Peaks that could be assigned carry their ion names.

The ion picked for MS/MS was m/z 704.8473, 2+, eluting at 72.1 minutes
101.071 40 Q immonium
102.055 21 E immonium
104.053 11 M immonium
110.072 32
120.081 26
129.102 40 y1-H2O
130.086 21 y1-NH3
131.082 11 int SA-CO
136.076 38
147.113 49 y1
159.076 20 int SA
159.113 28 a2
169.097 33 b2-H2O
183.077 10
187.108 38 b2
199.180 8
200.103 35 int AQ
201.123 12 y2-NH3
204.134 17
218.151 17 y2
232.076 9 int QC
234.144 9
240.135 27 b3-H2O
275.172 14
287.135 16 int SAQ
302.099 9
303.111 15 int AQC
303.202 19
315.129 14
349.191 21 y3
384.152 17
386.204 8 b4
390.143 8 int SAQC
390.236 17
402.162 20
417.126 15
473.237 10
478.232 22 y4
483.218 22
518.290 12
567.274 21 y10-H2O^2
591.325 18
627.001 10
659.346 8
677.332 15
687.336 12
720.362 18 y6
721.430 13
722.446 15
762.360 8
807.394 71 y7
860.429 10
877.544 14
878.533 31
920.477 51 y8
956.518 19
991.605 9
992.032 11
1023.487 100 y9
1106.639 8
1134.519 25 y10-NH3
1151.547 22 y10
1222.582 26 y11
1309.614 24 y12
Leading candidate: VSAQCLSEIEMAK (secure)
Theoretical neutral mass: 1407.6738 Da | Error: +4.4 ppm | Explained intensity: 63% | Bond coverage: 11 of 12 | Neutral mass: 1407.680 Da

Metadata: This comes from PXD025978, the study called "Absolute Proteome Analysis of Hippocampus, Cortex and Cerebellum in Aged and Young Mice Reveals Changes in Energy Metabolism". Species of origin: Mus musculus. Recorded for this sample: strain: C57BL/10J; extract: SDS lysate, MED FASP LysC and trypsin digest. The digesting enzyme was trypsin. Fragmentation by HCD; spectra measured on Q Exactive HF.